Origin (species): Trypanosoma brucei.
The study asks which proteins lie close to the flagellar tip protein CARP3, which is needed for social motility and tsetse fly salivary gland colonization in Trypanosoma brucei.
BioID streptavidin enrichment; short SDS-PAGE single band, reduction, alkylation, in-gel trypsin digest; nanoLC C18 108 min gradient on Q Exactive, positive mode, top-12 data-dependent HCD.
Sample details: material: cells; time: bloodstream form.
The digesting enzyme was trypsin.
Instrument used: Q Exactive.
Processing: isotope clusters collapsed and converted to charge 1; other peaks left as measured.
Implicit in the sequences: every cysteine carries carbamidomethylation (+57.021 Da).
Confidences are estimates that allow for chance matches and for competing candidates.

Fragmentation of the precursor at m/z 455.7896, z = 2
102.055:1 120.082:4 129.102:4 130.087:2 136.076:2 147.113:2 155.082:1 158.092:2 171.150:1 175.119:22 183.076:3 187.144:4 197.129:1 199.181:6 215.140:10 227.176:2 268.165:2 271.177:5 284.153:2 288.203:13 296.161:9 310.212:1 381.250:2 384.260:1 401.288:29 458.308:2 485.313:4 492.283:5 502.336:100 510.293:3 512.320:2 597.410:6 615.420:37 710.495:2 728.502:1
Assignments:
155.082	a2
158.092	y1-NH3
175.119	y1
183.076	b2
187.144	LT-CO internal
197.129	LT-H2O internal
199.181	LL-CO internal
215.140	LT internal
227.176	LL internal
268.165	a3
271.177	y2-NH3
288.203	y2
296.161	b3
384.260	y3-NH3
401.288	y3
485.313	y4-NH3
492.283	b5-H2O
502.336	y4
510.293	b5
597.410	y5-H2O
615.420	y5
710.495	y6-H2O
728.502	y6
Interpretation: [-17.0265]-QALLTLLR
Match probability: 99%
PTMs: cyclisation to pyroglutamate on the N-terminus
Molecular formula: C42H75N11O11
Precursor error: -0.1 ppm
Backbone bonds with an ion: 6 of 7
Protein match: Probable eukaryotic initiation factor 4A (Tb10.61.2130, Q388E8)
Protein positions: 401-408
Organism: Trypanosoma brucei
Neutral mass: 909.565 Da
Residues the ladder does not order: Q1-A2